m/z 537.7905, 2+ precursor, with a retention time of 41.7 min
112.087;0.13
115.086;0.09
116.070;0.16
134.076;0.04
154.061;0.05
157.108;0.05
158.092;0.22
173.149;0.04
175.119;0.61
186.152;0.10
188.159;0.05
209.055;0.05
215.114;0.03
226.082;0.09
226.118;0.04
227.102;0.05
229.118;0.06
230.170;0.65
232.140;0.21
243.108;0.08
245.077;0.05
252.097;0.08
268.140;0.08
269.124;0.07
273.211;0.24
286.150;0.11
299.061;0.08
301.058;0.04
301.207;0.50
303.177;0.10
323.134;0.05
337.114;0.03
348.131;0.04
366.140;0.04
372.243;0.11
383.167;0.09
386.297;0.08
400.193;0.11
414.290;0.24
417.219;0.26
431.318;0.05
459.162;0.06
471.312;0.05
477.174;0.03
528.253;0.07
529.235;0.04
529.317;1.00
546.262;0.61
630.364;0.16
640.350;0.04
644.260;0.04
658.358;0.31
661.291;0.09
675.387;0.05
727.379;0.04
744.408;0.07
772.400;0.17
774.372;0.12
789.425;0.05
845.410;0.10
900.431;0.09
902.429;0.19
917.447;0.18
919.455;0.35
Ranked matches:
#1 [TMT6plex]-ALDENQR [confident, 99%]
Calculated mass: 1073.5668 Da | Intensity explained: 68% | Bond coverage: 6 of 6 | Protein's organism: Homo sapiens | Neutral mass: 1073.566 Da
Peak annotations:
R-NH3 immonium 112.087
y1-H2O 157.108
y1-NH3 158.092
y1 175.119
NQ-CO internal 215.114
LD internal 229.118
cleaved tag 230.170
NQ internal 243.108
DE internal 245.077
a1 273.211
y2-NH3 286.150
b1 301.207
y2 303.177
a2 386.297
y3-NH3 400.193
b2 414.290
y3 417.219
y4-H2O 528.253
y4-NH3 529.235
b3 529.317
y4 546.262
a4 630.364
b4-H2O 640.350
y5-NH3 644.260
b4 658.358
y5 661.291
a5 744.408
b5 772.400
y6 774.372

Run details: The analysed material came from Homo sapiens. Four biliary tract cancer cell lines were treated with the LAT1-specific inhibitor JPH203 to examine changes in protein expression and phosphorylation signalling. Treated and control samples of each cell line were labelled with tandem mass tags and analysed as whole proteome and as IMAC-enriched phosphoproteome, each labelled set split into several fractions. Sample conditions: strain: HuCCT1; material: biliary tract cancer cells; extract: whole proteome. Proteins were cut into peptides with trypsin. Acquisition was done on Q Exactive.